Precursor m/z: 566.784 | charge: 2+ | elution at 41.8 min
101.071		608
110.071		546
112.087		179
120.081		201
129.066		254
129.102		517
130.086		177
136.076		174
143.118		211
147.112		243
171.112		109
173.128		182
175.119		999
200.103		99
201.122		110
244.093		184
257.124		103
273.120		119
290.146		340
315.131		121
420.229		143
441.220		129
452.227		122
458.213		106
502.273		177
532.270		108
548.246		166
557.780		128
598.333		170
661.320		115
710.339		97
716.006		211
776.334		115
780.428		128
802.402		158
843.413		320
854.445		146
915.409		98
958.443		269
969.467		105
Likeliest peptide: SLRDELEDR [confident]
Modified residues: none; Theoretical neutral mass: 1131.5520 Da; Explained intensity: 38%; Cleavages seen: 6 of 8; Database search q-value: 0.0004; Protein match: Cwf15/Cwc15 cell cycle control protein (AXG93_2964s1190, A0A176VKH4); Residues: 58-66; Species: Marchantia polymorpha; Order not shown by the fragments: S1-L2, L6-E7
Labelled peaks:
175.119	y1
290.146	y2
532.270	y4
661.320	y5
776.334	y6
201.122	b2
843.413	b7
958.443	b8
273.120	y2-NH3
915.409	y7-NH3
458.213	y7-NH3++
173.128	a2
557.780	prec-H2O++
112.087	R-NH3 immonium

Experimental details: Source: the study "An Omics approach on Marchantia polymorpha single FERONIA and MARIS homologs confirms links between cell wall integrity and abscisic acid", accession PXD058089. Organism of origin: Marchantia polymorpha. Sample conditions: run type: fraction series; material: thallus with rhizoids; pooled conditions: Tak-1, Tak-2, Mpfer-1, Mpmri-1; extract: strong cation exchange fractionation; fraction: SCX fraction 8. Proteolysis was carried out with trypsin. Tandem mass spectra were obtained on Q Exactive Plus by means of HCD fragmentation.